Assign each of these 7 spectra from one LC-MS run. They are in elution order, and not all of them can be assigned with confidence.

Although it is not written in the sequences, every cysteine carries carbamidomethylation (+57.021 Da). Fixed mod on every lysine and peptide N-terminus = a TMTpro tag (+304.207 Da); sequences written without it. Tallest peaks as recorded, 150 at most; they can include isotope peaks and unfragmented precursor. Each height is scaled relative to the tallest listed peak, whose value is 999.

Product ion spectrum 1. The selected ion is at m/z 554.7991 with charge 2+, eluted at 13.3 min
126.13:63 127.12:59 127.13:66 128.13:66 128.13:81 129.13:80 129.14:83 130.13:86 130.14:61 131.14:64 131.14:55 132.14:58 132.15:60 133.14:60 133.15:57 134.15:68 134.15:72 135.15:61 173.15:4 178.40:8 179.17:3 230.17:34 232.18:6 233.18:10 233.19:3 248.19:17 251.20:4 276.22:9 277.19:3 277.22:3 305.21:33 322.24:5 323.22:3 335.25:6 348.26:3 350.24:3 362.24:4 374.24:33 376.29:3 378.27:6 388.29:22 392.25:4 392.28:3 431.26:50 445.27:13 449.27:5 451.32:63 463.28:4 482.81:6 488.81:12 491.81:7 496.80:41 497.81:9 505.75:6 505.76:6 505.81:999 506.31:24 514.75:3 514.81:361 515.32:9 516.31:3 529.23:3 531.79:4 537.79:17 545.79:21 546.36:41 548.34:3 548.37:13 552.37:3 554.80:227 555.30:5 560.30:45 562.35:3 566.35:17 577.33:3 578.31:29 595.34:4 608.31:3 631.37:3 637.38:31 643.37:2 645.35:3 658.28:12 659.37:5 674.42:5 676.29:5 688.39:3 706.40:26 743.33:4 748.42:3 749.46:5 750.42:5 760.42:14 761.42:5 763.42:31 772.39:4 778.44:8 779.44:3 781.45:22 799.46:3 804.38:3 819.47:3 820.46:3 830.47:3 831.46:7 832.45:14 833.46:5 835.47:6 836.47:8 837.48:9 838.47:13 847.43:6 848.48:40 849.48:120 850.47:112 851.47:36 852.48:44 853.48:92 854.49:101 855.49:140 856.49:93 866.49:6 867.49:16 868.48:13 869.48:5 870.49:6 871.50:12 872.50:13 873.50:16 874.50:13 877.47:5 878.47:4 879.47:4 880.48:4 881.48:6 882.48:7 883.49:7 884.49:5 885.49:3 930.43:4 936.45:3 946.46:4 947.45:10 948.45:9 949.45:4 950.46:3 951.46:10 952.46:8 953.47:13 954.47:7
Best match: unassigned
Measured neutral mass: 1107.584 Da

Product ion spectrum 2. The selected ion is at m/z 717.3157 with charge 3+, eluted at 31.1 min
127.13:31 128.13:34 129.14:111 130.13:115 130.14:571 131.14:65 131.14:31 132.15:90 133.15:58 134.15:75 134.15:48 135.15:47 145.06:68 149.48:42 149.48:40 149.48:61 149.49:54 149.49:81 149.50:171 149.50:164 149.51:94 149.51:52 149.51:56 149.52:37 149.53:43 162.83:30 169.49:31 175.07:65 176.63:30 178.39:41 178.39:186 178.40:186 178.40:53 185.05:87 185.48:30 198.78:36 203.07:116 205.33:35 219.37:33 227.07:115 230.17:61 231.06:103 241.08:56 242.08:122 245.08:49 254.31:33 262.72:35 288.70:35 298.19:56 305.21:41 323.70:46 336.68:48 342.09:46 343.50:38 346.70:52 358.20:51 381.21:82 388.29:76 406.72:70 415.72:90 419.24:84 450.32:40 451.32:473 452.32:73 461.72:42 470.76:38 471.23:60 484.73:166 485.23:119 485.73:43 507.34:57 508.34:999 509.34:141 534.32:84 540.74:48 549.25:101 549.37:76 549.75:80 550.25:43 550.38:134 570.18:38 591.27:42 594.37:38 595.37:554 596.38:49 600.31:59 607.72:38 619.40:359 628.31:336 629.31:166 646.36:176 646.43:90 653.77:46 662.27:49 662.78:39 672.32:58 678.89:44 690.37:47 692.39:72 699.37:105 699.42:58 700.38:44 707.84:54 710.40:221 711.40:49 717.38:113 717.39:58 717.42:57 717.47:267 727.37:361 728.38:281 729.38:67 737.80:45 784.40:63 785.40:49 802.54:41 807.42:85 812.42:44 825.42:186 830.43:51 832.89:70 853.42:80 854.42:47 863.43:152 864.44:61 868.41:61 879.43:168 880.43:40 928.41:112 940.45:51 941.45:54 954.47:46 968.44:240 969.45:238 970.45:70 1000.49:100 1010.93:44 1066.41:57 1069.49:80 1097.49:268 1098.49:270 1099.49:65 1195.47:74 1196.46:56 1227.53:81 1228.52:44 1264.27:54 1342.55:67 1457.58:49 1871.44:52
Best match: not identified
Measured neutral mass: 2148.925 Da

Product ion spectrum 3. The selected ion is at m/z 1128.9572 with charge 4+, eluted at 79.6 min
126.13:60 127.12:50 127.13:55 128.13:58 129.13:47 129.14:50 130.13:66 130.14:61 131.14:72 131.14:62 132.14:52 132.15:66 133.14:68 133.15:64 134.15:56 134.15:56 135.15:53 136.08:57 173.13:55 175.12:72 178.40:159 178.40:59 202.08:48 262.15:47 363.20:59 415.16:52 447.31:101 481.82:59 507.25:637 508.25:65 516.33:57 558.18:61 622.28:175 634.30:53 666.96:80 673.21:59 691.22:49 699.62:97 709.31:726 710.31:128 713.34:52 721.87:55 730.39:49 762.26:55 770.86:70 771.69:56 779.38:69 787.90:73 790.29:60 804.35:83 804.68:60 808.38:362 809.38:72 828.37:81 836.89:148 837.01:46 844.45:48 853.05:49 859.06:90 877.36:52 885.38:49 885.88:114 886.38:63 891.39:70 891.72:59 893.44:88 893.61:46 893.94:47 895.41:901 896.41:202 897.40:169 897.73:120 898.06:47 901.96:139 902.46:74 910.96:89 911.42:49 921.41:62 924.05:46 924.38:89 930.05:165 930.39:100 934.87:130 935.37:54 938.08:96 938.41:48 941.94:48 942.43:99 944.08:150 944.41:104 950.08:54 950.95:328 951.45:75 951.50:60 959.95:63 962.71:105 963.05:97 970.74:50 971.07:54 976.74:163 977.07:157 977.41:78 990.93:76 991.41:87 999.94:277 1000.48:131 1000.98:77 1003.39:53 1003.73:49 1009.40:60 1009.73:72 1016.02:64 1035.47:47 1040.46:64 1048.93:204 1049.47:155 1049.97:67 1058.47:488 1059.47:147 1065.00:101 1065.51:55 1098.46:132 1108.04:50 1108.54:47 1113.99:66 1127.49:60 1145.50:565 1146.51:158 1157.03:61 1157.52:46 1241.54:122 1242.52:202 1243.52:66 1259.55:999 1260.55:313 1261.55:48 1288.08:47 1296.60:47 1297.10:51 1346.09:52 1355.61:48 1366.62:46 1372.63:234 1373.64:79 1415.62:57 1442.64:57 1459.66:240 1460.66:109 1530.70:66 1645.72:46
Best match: unknown
Measured neutral mass: 4511.800 Da

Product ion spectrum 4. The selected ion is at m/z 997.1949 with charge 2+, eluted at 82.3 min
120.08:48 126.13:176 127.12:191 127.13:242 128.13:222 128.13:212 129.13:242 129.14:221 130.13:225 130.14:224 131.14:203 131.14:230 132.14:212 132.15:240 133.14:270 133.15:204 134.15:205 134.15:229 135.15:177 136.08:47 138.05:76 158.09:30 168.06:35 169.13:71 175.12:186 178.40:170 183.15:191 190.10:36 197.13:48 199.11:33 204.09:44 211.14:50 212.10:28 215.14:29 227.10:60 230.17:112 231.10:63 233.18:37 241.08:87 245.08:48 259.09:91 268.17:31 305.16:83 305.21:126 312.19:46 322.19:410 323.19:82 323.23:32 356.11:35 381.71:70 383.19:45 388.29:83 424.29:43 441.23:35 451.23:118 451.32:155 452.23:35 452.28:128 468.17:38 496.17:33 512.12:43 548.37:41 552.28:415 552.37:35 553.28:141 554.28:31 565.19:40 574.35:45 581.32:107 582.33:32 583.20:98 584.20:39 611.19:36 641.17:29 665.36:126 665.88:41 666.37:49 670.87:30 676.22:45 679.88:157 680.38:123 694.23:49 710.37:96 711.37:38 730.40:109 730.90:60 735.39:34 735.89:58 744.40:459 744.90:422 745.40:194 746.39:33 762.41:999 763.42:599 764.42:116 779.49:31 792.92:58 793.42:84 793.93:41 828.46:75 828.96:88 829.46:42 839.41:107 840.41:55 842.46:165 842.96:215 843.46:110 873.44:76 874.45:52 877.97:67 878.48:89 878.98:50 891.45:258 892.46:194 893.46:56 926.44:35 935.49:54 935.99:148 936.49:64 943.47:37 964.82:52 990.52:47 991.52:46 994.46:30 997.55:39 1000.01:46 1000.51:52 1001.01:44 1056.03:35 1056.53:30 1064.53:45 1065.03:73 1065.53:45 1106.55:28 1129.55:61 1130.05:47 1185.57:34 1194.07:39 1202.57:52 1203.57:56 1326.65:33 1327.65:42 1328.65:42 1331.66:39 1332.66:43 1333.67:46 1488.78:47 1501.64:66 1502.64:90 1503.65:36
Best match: no reliable match
Measured neutral mass: 1992.375 Da

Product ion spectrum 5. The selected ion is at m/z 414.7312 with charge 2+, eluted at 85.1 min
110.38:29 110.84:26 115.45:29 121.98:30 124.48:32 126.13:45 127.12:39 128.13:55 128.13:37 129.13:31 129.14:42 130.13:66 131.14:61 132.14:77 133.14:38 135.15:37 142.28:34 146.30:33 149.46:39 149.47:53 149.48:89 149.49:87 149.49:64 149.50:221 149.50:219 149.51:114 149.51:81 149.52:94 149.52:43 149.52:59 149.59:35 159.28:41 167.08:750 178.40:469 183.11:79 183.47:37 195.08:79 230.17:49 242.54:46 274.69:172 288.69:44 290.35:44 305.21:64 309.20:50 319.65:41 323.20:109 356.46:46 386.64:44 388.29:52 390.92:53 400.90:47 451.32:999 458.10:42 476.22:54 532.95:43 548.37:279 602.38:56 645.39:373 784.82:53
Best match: no reliable match
Measured neutral mass: 827.448 Da

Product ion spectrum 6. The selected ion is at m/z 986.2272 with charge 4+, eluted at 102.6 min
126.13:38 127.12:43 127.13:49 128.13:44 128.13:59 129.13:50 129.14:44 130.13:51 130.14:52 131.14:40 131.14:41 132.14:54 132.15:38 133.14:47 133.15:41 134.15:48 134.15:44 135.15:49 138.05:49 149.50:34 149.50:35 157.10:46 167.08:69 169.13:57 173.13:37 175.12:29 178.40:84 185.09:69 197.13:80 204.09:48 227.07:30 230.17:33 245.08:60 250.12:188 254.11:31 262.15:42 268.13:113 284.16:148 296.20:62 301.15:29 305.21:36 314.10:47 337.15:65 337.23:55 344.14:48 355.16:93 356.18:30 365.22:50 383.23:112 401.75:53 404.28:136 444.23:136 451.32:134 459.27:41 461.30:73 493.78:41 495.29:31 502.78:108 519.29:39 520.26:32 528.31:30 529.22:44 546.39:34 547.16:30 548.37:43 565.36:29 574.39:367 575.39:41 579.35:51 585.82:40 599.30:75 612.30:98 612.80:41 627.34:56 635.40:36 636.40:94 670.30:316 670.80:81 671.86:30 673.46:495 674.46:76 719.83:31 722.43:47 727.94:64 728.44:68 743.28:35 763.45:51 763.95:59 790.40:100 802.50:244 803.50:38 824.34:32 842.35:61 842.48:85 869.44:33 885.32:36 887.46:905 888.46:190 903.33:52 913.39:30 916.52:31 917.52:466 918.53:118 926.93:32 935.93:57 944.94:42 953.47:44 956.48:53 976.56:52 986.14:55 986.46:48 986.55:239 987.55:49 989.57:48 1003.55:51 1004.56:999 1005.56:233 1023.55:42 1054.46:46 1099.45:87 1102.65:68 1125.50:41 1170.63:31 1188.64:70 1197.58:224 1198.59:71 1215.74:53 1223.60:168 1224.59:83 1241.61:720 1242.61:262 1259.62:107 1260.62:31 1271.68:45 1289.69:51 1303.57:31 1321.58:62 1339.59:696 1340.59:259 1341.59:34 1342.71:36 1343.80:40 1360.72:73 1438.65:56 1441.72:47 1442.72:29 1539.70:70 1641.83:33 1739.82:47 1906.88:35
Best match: no reliable match
Measured neutral mass: 3940.880 Da

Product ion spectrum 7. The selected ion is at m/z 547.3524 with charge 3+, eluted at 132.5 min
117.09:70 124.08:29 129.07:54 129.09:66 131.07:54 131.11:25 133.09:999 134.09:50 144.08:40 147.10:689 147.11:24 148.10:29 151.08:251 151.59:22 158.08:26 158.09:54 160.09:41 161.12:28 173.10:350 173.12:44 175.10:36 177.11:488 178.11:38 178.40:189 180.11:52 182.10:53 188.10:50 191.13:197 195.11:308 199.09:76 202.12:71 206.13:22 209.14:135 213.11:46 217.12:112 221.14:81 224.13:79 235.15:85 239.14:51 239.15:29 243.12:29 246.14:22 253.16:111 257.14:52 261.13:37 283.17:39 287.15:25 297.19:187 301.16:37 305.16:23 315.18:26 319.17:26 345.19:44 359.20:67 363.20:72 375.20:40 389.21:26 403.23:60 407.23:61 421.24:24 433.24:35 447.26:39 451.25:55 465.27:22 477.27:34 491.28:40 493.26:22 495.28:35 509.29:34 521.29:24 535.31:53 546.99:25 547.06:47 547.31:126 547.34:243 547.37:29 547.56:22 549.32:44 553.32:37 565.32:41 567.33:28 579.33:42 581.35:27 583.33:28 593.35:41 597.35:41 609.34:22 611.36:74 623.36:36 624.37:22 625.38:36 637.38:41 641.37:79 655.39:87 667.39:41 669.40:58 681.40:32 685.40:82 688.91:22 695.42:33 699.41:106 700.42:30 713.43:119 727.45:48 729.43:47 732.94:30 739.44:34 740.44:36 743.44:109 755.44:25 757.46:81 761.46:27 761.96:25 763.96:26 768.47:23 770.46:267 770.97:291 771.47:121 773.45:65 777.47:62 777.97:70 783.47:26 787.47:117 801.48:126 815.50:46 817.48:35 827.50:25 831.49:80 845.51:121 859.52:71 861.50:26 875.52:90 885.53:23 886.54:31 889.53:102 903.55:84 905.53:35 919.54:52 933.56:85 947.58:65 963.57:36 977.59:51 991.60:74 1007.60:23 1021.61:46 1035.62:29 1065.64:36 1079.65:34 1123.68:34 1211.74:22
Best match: none found
Measured neutral mass: 1639.035 Da

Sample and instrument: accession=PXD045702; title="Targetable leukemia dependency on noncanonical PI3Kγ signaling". Derived from Homo sapiens. The study examines the dependency of acute leukemia cells on noncanonical PI3Kγ signaling, including PAK1 as a substrate, and the effects of the PI3Kγ inhibitor eganelisib. These runs are two injections of one TMTpro-18plex multiplexed phosphopeptide-enriched sample, so the conditions are mixed within each run. The proteins were cleaved with trypsin. Fragmentation by HCD; spectra measured on Orbitrap Fusion Lumos.